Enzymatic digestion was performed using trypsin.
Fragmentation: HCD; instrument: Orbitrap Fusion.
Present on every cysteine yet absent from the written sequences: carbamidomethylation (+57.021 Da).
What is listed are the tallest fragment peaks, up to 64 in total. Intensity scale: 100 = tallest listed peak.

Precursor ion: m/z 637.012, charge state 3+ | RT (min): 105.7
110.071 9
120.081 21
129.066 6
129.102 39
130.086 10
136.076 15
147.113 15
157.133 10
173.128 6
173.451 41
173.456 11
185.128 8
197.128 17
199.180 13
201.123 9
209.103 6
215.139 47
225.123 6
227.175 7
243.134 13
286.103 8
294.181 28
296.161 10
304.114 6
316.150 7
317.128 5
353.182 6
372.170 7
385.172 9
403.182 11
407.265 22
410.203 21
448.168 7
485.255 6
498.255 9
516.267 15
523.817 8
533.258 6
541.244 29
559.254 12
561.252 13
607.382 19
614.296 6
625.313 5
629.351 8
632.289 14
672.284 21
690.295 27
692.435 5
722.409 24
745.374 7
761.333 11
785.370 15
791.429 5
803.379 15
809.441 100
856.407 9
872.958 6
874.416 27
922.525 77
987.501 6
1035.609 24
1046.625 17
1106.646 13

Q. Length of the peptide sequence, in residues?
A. The peptide has 18 residues.

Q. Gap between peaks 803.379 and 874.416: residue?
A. The gap amounts to 71.037; the matching residue is alanine (A) at residue mass 71.037.

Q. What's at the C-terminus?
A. Residue: lysine (K).

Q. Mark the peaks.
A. 809.441 (y7) | 922.525 (y8) | 215.139 (a2) | 129.102 (y1-H2O) | 541.244 (b6-H2O) | 294.181 (y2) | 690.295 (b7) | 874.416 (b9) | 722.409 (y6) | 1035.609 (y9) | 407.265 (y3) | 672.284 (b7-H2O) | 410.203 (b5-H2O) | 120.081 (imm F) | 607.382 (y5) | 803.379 (b8) | 147.113 (y1) | 785.370 (b8-H2O) | 243.134 (b2) | 1106.646 (y10) | 199.180 (int(IL-CO)) | 559.254 (b6) | 403.182 (int(SDTV)) | 130.086 (y1-NH3) | 157.133 (int(IA-CO)) | 296.161 (b3-H2O) | 201.123 (int(LS)) | 856.407 (b9-H2O) | 185.128 (int(IA)) | 286.103 (int(SDT-H2O)) | 316.150 (int(LSD)) | 227.175 (int(IL)) | 987.501 (b10) | 353.182 (b4-H2O) | 129.066 (int(AG)) | 173.128 (int(LS-CO)) | 304.114 (int(SDT)) | 225.123 (b2-H2O) | 317.128 (int(AGGM)) | 791.429 (y7-H2O)

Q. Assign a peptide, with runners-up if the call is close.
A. EIAGGMMLAILSDTVLFK
Match probability: 0.99

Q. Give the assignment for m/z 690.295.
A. Peak m/z 690.295 -> b7: the first 7 residues (EIAGGMM), charge 1+.

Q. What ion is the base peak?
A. The peak at m/z 809.441 comes from y7, that is, the last 7 residues (SDTVLFK), charge 1+.

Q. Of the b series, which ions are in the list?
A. b2, b6, b7, b8, b9 and b10.

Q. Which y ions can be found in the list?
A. y1, y2, y3, y5, y6, y7, y8, y9 and y10.